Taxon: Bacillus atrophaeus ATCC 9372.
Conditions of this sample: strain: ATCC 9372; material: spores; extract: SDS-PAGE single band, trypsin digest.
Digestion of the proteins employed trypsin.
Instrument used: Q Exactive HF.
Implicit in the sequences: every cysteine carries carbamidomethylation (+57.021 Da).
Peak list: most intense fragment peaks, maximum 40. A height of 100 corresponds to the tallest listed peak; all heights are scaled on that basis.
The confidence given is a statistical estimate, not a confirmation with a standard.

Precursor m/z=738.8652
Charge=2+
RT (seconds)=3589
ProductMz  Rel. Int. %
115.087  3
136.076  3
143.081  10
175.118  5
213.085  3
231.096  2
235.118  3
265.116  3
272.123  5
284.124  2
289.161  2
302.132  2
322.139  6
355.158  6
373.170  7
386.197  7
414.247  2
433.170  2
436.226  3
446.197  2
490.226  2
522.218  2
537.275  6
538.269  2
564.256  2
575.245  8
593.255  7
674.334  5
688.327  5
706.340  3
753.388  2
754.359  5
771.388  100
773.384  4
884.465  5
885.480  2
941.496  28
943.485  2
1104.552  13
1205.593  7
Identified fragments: y1 175.118; y2 289.161; y3 436.226; y4 537.275; y5 674.334; y6 771.388; y6++ 386.197; y7 884.465; y8 941.496; y9 1104.552; y10 1205.593; b2 143.081; b3 272.123; b4 373.170; b6 593.255; b7 706.340; y6-NH3 754.359; b4-H2O 355.158; b6-H2O 575.245; b7-H2O 688.327; a2 115.087; ET-H2O internal 213.085; ET internal 231.096; PH internal 235.118; TY internal 265.116; AET-H2O internal 284.124; AET internal 302.132; TYG internal 322.139; immonium Y 136.076
Proposed peptide: AAETYGIPHTFNR
Reliability: near certain
Mods: none
Formula: C66H97N19O20
Monoisotopic mass: 1475.7157 Da
Cleavages seen: 11 of 12
Source protein: Glutamate-1-semialdehyde 2,1-aminomutase (hemL, A0ABM5LZJ0)
Taxon: Bacillus atrophaeus
Order not fixed by the main ion series: none